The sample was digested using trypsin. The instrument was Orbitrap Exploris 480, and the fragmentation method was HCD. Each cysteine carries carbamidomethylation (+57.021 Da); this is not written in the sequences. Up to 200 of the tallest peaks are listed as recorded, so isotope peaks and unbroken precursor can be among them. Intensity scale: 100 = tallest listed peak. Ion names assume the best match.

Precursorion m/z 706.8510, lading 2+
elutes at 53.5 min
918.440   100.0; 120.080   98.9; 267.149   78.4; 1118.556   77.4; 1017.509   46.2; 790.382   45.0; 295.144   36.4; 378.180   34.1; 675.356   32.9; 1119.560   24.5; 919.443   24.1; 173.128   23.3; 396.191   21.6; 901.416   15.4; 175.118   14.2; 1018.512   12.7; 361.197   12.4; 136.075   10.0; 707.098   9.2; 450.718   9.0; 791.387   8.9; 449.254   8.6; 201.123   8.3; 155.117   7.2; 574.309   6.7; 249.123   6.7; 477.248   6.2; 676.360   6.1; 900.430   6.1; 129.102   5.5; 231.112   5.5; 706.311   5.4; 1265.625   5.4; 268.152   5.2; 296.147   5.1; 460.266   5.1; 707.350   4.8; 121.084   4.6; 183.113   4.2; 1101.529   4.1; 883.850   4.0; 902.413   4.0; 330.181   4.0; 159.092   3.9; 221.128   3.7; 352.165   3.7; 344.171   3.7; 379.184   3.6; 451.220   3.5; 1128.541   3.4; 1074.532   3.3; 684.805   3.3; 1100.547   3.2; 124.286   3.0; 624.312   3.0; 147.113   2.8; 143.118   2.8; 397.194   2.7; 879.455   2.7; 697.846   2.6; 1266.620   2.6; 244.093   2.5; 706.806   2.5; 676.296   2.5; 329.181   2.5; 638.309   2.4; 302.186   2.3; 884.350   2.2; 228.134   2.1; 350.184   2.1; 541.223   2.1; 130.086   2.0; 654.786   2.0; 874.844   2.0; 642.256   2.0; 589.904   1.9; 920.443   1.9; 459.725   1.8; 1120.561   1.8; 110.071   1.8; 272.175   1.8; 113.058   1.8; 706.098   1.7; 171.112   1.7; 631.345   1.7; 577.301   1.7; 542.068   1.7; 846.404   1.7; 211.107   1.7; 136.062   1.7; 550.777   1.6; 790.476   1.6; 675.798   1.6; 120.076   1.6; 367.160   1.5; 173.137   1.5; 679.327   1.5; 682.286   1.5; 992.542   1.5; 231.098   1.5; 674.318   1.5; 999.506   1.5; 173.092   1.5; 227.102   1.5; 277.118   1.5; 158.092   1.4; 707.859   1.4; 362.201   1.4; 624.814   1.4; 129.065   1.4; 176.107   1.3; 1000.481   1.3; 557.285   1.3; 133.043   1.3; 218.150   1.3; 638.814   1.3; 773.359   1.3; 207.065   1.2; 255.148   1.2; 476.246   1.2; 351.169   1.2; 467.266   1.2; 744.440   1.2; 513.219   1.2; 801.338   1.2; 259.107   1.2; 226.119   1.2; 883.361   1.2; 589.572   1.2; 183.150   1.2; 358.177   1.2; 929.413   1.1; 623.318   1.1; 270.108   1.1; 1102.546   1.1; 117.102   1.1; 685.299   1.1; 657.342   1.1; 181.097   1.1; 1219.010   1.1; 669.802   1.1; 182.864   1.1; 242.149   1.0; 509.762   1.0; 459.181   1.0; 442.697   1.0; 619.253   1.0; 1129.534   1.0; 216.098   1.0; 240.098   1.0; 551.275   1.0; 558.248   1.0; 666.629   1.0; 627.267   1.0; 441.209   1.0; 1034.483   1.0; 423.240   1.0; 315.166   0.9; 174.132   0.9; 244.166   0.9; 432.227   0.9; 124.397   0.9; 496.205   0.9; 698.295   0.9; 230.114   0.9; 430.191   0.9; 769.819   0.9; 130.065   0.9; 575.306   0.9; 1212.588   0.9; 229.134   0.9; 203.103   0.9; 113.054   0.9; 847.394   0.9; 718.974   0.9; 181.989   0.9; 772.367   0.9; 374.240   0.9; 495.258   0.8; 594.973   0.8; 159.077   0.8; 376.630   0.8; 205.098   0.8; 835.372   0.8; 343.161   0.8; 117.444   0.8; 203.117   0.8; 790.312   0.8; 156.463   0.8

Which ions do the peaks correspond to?
m/z 175.12: y1 +R
m/z 361.20: y2 +W
m/z 460.27: y3 +V
m/z 574.31: y4 +N
m/z 675.36: y5 +T
m/z 790.38: y6 +D
m/z 918.44: y7 +Q
m/z 459.73: y7^2
m/z 1017.51: y8 +V
m/z 1118.56: y9 +T
m/z 1265.63: y10 +F
m/z 295.14: b2 +FF
m/z 396.19: b3 +T
m/z 495.26: b4 +V
m/z 623.32: b5 +Q
m/z 158.09: y1-NH3
m/z 344.17: y2-NH3
m/z 557.29: y4-NH3
m/z 657.34: y5-H2O
m/z 772.37: y6-H2O
m/z 773.36: y6-NH3
m/z 900.43: y7-H2O
m/z 901.42: y7-NH3
m/z 450.72: y7-H2O^2
m/z 999.51: y8-H2O
m/z 1000.48: y8-NH3
m/z 1100.55: y9-H2O
m/z 1101.53: y9-NH3
m/z 550.78: y9-H2O^2
m/z 624.31: y10-H2O^2
m/z 378.18: b3-H2O
m/z 477.25: b4-H2O
m/z 1034.48: b9-H2O
m/z 267.15: a2
m/z 467.27: a4
m/z 697.85: parent-H2O^2
m/z 173.13: internal TV-CO
m/z 183.11: internal TV-H2O
m/z 201.12: internal TV
m/z 216.10: internal TN
m/z 221.13: internal FT-CO
m/z 228.13: internal VQ
m/z 231.11: internal FT-H2O
m/z 244.09: internal QD
m/z 249.12: internal FT
m/z 315.17: internal TNV
m/z 329.18: internal TVQ
m/z 343.16: internal VQD
m/z 430.19: internal DTNV
m/z 459.18: internal QDTN
m/z 476.25: internal FTVQ
m/z 120.08: imm(F)
m/z 159.09: imm(W)
m/z 121.08: imm(F) isotope
m/z 174.13: internal TV-CO isotope
m/z 268.15: a2 isotope
m/z 296.15: b2 isotope
m/z 362.20: y2 isotope
m/z 379.18: b3-H2O isotope
m/z 397.19: b3 isotope
m/z 451.22: y7-H2O^2 isotope
m/z 551.28: y9-H2O^2 isotope
m/z 624.81: y10-H2O^2 isotope
m/z 676.36: y5 isotope
m/z 791.39: y6 isotope
m/z 902.41: y7-NH3 isotope
m/z 919.44: y7 isotope
m/z 920.44: y7 2nd isotope
m/z 1018.51: y8 isotope
m/z 1119.56: y9 isotope
m/z 1120.56: y9 2nd isotope
m/z 1266.62: y10 isotope

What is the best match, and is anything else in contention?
{"FFTVQDTNVWR": 0.99}